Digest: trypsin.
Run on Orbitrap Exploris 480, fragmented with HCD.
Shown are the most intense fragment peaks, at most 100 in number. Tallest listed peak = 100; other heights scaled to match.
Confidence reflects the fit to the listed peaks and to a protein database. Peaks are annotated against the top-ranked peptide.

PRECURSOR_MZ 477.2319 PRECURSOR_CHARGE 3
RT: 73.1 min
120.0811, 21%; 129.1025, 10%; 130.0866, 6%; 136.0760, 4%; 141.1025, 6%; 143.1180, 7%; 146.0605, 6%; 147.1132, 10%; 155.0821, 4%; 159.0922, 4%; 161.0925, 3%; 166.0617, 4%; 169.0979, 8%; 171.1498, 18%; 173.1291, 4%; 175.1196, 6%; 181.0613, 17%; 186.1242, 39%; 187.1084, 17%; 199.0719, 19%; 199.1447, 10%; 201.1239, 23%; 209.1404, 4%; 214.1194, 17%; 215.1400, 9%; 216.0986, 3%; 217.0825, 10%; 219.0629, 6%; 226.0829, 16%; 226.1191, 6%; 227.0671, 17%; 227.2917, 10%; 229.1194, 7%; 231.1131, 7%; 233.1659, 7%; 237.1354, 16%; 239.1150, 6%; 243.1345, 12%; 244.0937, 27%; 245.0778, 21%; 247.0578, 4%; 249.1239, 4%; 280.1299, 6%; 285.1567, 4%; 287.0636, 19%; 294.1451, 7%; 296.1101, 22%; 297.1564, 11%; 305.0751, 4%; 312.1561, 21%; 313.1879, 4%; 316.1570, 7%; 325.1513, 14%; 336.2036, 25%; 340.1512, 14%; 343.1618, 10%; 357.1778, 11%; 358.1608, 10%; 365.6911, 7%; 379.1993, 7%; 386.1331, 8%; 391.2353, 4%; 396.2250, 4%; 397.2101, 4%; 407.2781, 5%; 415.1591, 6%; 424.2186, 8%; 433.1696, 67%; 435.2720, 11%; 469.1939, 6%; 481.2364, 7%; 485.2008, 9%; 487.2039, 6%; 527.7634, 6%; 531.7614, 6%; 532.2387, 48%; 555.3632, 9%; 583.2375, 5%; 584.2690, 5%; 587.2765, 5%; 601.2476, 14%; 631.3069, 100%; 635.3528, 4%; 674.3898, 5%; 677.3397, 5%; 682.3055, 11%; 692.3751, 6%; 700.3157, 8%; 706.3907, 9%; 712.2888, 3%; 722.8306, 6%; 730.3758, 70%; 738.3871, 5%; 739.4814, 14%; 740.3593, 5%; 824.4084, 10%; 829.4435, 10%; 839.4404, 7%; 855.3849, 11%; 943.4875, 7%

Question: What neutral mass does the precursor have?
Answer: The neutral mass is 1428.674 Da, from (m/z − 1.00728) × 3.

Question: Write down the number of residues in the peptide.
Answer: A total of 12 residues.

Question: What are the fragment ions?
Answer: 147.1132 [y1]; 296.1101 [y2]; 433.1696 [y3]; 532.2387 [y4]; 631.3069 [y5]; 316.1570 [y5^2]; 730.3758 [y6]; 365.6911 [y6^2]; 829.4435 [y7]; 943.4875 [y8]; 245.0778 [b2]; 358.1608 [b3]; 487.2039 [b4]; 601.2476 [b5]; 700.3157 [b6]; 129.1025 [y1-H2O]; 130.0866 [y1-NH3]; 415.1591 [y3-H2O]; 357.1778 [y6-NH3^2]; 527.7634 [y9-H2O^2]; 227.0671 [b2-H2O]; 340.1512 [b3-H2O]; 469.1939 [b4-H2O]; 583.2375 [b5-H2O]; 682.3055 [b6-H2O]; 217.0825 [a2]; 171.1498 [internal VV-CO]; 186.1242 [internal NV-CO]; 199.1447 [internal VV]; 201.1239 [internal DI-CO]; 209.1404 [internal VH-CO]; 214.1194 [internal NV]; 215.1400 [internal IE-CO]; 216.0986 [internal EN-CO]; 226.0829 [internal EN-H2O]; 229.1194 [internal DI]; 237.1354 [internal VH]; 243.1345 [internal IE]; 244.0937 [internal EN]; 287.0636 [internal HC[Methylthio]]; 313.1879 [internal NVV]; 325.1513 [internal ENV-H2O]; 336.2036 [internal VVH]; 343.1618 [internal ENV]; 386.1331 [internal VHC[Methylthio]]; 435.2720 [internal VVVH]; 485.2008 [internal VVHC[Methylthio]]

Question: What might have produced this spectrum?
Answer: EDIENVVVVHC[Methylthio]K
ID confidence: 0.99

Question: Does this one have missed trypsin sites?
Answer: None were missed.

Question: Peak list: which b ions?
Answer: b2, b3, b4, b5 and b6.

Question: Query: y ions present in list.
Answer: y1, y2, y3, y4, y5, y6, y7 and y8.